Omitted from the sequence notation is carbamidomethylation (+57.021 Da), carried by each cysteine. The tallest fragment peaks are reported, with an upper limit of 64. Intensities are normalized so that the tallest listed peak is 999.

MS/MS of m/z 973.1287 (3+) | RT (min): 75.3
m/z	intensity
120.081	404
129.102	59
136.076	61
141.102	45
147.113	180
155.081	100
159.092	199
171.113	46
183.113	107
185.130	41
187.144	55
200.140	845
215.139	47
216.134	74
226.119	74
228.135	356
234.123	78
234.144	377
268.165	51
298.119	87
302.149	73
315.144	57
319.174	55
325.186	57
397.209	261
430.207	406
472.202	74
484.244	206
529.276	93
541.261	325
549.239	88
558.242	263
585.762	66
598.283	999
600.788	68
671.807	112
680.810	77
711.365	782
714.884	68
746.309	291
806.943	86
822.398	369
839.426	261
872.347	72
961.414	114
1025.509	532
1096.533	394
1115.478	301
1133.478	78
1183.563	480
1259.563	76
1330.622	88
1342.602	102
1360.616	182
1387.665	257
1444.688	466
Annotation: 598.28 y6, 200.14 a2, 711.37 y7, 1025.51 y9, 1183.56 y11, 1444.69 y14, 430.21 int PGFQ, 120.08 imm(F), 1096.53 y10, 234.14 y2, 822.40 y8-NH3, 228.14 b2, 541.26 y5, 397.21 y3, 839.43 y8, 1387.67 y13, 484.24 y4, 159.09 imm(W), 1360.62 b15, 147.11 y1, 1342.60 b15-H2O, 155.08 int PG, 529.28 b5, 1330.62 y12, 1259.56 b14, 216.13 y2-H2O, 302.15 int PGF, 136.08 imm(Y), 129.10 y1-H2O, 325.19 b3, 315.14 int WQ, 187.14 int TL-CO, 268.17 int LPG, 215.14 int TL, 171.11 int LG
Interpretation: NLPGFQGSGDGSAATLGGFSAWQLGGSYSK [confident, 99%]
Mods: none; Calculated mass: 2916.3678 Da; Share of listed intensity explained: 81%; Bond coverage: 19 of 29; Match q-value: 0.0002; Protein match: Lipoprotein LpqN (lpqN, O53780); Location: 147-176; Precursor neutral mass: 2916.364 Da; Residues whose order the peaks leave open: N1-L2, G4-F5, Q6-A14

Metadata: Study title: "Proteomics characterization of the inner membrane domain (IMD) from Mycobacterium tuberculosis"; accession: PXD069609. Source species: Mycobacterium tuberculosis TBR27. Conditions of this sample: material: inner membrane domain fraction; medium: Middlebrook 7H9 with OADC. Proteins were subjected to digestion with trypsin. Measurements were performed with Q Exactive as the instrument.